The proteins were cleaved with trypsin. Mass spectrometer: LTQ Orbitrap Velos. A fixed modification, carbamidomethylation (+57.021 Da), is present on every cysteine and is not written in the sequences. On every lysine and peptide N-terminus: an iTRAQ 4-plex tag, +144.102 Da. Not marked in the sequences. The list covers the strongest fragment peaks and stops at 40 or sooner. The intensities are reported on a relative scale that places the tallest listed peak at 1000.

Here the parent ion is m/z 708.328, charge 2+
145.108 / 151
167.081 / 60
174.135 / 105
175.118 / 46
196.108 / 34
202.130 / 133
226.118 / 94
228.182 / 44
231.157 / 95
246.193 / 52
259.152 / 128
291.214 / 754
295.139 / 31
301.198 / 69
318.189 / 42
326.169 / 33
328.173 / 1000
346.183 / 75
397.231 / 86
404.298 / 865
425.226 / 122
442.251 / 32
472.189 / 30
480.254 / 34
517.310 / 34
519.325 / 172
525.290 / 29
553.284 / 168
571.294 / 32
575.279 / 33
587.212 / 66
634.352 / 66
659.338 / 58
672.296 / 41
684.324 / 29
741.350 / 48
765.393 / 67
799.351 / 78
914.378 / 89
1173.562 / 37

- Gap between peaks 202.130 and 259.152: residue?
  The peaks are 57.022 apart, matching glycine (G) with residue mass 57.021.

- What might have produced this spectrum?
  GGS[+79.9663]PQMDDIK (prob. 99%)

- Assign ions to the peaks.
  y1+: 291.214
y2+: 404.298
y3+: 519.325
y4+: 634.352
y5+: 765.393
b1+: 202.130
b2+: 259.152
b3-H3PO4+: 328.173
b4-H3PO4+: 425.226
b5-H3PO4+: 553.284
b6-H3PO4+: 684.324
b7-H3PO4+: 799.351
b8-H3PO4+: 914.378
a1+: 174.135
a2+: 231.157
precursor-H3PO4++: 659.338
internal PQ: 226.118
internal PQMD: 472.189
internal PQMDD: 587.212
tag ion: 145.108

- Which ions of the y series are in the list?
  y1, y2, y3, y4 and y5.

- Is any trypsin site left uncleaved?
  Zero.

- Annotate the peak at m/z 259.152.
  m/z 259.152 is b2+: the first 2 residues (GG), charge 1+.

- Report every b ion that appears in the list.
  b1 and b2.